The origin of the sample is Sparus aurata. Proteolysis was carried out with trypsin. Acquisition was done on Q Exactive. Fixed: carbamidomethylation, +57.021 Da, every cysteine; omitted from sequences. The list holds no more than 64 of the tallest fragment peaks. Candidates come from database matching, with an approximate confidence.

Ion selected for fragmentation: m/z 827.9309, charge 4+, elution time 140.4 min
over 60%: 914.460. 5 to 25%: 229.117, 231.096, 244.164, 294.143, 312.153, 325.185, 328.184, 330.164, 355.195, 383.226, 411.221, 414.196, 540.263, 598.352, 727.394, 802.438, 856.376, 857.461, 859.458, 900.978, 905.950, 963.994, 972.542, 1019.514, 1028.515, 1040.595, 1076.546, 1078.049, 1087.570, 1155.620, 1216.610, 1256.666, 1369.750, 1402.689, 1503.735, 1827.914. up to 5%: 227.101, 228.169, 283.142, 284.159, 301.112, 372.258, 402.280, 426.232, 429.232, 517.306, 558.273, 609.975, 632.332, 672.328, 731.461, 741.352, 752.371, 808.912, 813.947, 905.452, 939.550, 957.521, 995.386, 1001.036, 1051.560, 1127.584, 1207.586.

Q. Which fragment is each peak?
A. 244.164 [y2]; 372.258 [y3]; 598.352 [y5]; 727.394 [y6]; 939.550 [y8]; 1040.595 [y9]; 1155.620 [y10]; 1256.666 [y11]; 1369.750 [y12]; 813.947 [y15++]; 857.461 [y16++]; 900.978 [y17++]; 957.521 [y18++]; 1001.036 [y19++]; 1051.560 [y20++]; 228.169 [b2]; 1076.546 [b12]; 1207.586 [b13]; 355.195 [y6-H2O++]

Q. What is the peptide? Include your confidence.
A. {"KVPAFGGFGSAGMTSISSGSIITDTIVEPEKPK": "99%"}
Likely also present: ETVVEVPNITWEDIGGLDDVKR (3+, m/z 828.76): 231.096 [b2]; 330.164 [b3]; 402.280 [y3]; 429.232 [b4]; 517.306 [y4]; 558.273 [b5]; 632.332 [y5]; 802.438 [y7]; 859.458 [y8]; 972.542 [y9]; 1087.570 [y10]; 1216.610 [y11]; 1402.689 [y12]; 1503.735 [y13]; 1827.914 [y16]